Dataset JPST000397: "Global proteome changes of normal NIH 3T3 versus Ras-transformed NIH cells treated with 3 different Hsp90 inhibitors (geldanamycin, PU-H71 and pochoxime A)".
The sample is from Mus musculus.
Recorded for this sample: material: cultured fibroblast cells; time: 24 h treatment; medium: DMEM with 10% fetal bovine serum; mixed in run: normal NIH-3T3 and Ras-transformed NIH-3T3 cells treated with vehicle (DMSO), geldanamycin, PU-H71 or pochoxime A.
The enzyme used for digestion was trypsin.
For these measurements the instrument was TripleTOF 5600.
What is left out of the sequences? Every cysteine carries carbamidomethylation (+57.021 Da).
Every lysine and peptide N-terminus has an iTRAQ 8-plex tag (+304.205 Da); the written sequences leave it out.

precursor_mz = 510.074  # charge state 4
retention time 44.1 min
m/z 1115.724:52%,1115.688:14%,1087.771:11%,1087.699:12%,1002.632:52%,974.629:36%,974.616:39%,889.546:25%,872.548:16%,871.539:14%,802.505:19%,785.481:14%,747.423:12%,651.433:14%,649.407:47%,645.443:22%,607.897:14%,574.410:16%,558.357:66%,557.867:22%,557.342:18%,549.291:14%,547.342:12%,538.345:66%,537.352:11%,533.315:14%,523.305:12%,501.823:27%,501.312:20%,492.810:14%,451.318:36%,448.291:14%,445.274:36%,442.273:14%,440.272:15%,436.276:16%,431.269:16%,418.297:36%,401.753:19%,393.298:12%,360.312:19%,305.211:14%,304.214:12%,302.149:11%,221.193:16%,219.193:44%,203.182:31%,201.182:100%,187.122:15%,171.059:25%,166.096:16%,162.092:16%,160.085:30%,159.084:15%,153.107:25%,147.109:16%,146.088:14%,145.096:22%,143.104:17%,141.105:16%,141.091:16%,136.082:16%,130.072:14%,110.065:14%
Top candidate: IRVESLLVTAISK - 0.99
Explained intensity: 42%; Cleavages seen: 9 of 12; Source protein: ATP-dependent RNA helicase DHX15 (Dhx15, O35286); Neutral mass: 2036.267 Da; Order not fixed by the main ion series: R2-E4, T9-A10
Annotation:
| m/z | ion |
|---|---|
| 305.21 | intact tag |
| 401.75 | b4++ |
| 418.30 | b1+ |
| 436.28 | b5-H2O++ |
| 445.27 | b5++ |
| 451.32 | y1+ |
| 492.81 | b6-H2O++ |
| 501.82 | b6++ |
| 538.35 | y2+ |
| 558.36 | b7++ |
| 607.90 | b8++ |
| 649.41 | b9-H2O++ |
| 651.43 | y3+ |
| 785.48 | b4-NH3+ |
| 802.51 | b4+ |
| 871.54 | b5-H2O+ |
| 889.55 | b5+ |
| 974.63 | a6+ |
| 1002.63 | b6+ |
| 1115.72 | b7+ |